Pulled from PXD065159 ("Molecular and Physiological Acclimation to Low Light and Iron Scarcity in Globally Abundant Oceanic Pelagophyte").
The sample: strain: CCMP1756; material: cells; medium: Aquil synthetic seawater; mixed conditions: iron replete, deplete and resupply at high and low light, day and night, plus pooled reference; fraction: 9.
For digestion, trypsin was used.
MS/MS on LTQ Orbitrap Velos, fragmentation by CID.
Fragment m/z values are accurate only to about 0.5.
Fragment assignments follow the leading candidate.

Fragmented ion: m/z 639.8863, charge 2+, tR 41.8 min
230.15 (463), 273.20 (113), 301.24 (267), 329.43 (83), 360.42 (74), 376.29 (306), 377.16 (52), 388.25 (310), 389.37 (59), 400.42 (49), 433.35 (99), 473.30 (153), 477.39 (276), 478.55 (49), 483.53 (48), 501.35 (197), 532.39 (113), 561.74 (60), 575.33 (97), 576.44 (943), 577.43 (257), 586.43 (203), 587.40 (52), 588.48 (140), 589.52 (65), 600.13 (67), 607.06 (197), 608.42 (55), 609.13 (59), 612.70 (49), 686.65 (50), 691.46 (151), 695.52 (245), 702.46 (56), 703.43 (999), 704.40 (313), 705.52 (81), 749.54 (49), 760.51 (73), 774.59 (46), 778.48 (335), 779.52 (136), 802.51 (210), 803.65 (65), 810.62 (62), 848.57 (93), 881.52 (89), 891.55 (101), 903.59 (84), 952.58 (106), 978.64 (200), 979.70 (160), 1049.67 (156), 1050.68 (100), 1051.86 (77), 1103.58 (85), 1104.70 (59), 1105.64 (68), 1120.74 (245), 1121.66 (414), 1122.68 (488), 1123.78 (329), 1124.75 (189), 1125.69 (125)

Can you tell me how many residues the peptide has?
The peptide is 8 residues long.

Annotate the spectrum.
376.29 (y1), 477.39 (y2), 576.44 (y3), 691.46 (y4), 778.48 (y5), 891.55 (y6), 978.64 (y7), 301.24 (b1), 388.25 (b2), 501.35 (b3), 588.48 (b4), 703.43 (b5), 802.51 (b6), 903.59 (b7), 760.51 (y5-H2O), 273.20 (a1), 360.42 (a2), 473.30 (a3), 774.59 (a6), 377.16 (y1 isotope), 389.37 (b2 isotope), 478.55 (y2 isotope), 577.43 (y3 isotope), 589.52 (b4 isotope), 704.40 (b5 isotope), 779.52 (y5 isotope), 803.65 (b6 isotope)

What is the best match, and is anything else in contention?
[+229.1629]-ASLSDVTK[+229.1629]
Confidence in the match: 99%

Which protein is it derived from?
EF-hand domain-containing protein (PECAL_1P13140, A0A8J2SFN3), residues 1454 to 1461.